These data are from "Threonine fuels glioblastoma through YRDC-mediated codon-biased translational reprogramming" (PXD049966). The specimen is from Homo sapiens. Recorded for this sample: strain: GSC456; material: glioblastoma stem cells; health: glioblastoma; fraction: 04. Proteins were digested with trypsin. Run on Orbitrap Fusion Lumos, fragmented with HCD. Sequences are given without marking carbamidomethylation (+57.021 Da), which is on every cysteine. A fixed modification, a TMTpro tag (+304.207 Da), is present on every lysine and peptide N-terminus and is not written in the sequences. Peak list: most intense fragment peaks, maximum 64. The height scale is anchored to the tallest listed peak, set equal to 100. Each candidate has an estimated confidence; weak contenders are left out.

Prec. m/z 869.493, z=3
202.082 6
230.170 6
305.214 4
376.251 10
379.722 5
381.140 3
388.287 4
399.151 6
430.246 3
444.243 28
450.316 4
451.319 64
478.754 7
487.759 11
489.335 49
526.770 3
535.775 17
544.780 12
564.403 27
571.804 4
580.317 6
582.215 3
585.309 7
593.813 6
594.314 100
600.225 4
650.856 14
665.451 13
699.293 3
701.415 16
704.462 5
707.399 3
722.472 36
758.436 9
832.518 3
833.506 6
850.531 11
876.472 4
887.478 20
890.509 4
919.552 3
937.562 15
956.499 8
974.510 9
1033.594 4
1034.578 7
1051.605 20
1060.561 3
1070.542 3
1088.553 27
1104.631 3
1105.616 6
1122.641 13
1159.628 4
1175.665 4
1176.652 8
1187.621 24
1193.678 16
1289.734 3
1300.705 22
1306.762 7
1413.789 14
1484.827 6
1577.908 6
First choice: ALPDGESNVLIAANSQGTIK
Estimated confidence: 0.99
Theoretical neutral mass: 2605.4572 Da; Bonds covered: 18 of 19; Neutral mass: 2605.457 Da; Order taken from the database: P3-D4
Labelled peaks: internal SN 202.082 | cleaved tag 305.214 | b1 376.251 | internal PDGE 399.151 | y1 451.319 | b2 489.335 | y2 564.403 | internal PDGESN 600.225 | y3 665.451 | b4 701.415 | y4-H2O 704.462 | y4 722.472 | b5 758.436 | y5-H2O 832.518 | y5-NH3 833.506 | y5 850.531 | b6 887.478 | y6-H2O 919.552 | y6 937.562 | b7-H2O 956.499 | b7 974.510 | y7-H2O 1033.594 | y7-NH3 1034.578 | y7 1051.605 | a8 1060.561 | b8-H2O 1070.542 | b8 1088.553 | y8-H2O 1104.631 | y8-NH3 1105.616 | y8 1122.641 | a9 1159.628 | y9-H2O 1175.665 | y9-NH3 1176.652 | b9 1187.621 | y9 1193.678 | y10-NH3 1289.734 | b10 1300.705 | y10 1306.762 | b11 1413.789 | b12 1484.827